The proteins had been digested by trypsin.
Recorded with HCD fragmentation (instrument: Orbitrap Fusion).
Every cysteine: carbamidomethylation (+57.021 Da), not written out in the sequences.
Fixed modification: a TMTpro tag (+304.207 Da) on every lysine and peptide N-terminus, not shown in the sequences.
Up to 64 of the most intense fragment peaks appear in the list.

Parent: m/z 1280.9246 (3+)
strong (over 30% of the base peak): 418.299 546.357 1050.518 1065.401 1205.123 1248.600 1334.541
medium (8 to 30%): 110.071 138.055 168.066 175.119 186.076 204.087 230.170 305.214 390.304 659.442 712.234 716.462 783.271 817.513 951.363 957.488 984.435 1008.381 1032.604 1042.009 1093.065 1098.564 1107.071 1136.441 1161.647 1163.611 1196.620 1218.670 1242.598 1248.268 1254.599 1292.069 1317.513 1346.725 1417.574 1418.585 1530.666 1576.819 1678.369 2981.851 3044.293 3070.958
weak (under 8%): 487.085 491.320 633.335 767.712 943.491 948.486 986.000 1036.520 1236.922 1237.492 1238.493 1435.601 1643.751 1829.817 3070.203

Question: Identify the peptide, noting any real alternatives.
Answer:
1. LQLGTSQEGQGQTGSHGELLT(+79.97)PTAGGPAAGCCCR, high, 99%

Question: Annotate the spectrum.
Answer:
mz,ion
110.07,imm H
175.12,y1
305.21,tag ion
390.30,a1
418.30,b1
546.36,b2
659.44,b3
712.23,y5
716.46,b4
783.27,y6
817.51,b5
948.49,b16-H2O++
951.36,y8
957.49,b16++
986.00,b17++
1008.38,y9
1032.60,b7
1042.01,b18-NH3++
1050.52,b18++
1065.40,y10
1107.07,b19++
1136.44,y11
1161.65,b8
1163.61,b20++
1205.12,b21-H3PO4++
1218.67,b9
1237.49,y12
1238.49,y12 isotope
1248.27,parent-H3PO4+++
1248.60,parent-H3PO4+++ isotope
1317.51,y13-NH3
1334.54,y13
1346.73,b10
1417.57,y14-H3PO4
1418.59,y14-H3PO4 isotope
1530.67,y15-H3PO4
1643.75,y16-H3PO4
1829.82,y18-H3PO4